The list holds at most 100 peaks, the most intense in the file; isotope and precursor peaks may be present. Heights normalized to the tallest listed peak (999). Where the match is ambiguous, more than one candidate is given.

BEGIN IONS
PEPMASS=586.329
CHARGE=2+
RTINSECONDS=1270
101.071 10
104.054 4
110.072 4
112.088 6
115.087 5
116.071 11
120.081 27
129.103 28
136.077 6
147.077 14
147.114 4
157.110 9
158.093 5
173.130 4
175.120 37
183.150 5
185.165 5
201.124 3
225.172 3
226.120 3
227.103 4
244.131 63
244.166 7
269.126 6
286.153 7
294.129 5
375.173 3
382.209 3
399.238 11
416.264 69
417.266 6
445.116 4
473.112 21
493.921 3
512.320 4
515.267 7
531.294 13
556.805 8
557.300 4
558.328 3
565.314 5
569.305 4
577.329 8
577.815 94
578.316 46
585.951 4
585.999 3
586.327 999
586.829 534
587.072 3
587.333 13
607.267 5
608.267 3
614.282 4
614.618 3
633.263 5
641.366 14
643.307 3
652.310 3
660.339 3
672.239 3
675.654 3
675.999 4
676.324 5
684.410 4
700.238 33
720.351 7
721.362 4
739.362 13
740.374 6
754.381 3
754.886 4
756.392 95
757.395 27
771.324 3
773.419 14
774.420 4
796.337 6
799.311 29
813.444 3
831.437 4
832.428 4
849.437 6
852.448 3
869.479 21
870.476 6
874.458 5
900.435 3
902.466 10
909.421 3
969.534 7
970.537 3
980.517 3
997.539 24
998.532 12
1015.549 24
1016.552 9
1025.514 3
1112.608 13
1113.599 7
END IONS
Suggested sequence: RLELEDLQR (0.99)
Mods: none; Calculated mass: 1170.6357 Da; Protein: Uncharacterized protein (SAMN02745219_01185, A0A1M6EG76); Neutral mass: 1170.643 Da
Fragment matches: precursor^2 586.33, precursor^2 isotope 586.83, b6 756.39, precursor-NH3^2 577.82, y3 416.26, precursor-NH3^2 isotope 578.32, y1 175.12, b6 isotope 757.40, y8 1015.55, b8 997.54, b7 869.48, b5 641.37, y6 773.42, b6-NH3 739.36, precursor^2 2nd isotope 587.33, y4 531.29, b3 399.24, imm. Q 101.07, y7 902.47, y1-H2O 157.11, y8 isotope 1016.55, precursor-H2O^2 577.33, y2-NH3 286.15, imm. R-NH3 112.09, y3 isotope 417.27, b7 isotope 870.48, y1-NH3 158.09, y6 isotope 774.42, b4 512.32, y5 660.34, y5-NH3 643.31, b8-NH3 980.52, b7-NH3 852.45, b3-NH3 382.21

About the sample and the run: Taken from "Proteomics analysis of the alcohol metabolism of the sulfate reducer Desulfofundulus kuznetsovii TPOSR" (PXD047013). Taxon: Desulfofundulus sp. TPOSR. Recorded for this sample: strain: TPOSR (DSM 110707); genome: GCF_011393055.1; material: cells; treatment: methanol (20 mM) as electron donor; time: mid-exponential phase. Enzyme used for proteolysis: trypsin. Fragment spectra were generated by HCD and measured on Orbitrap Exploris 480.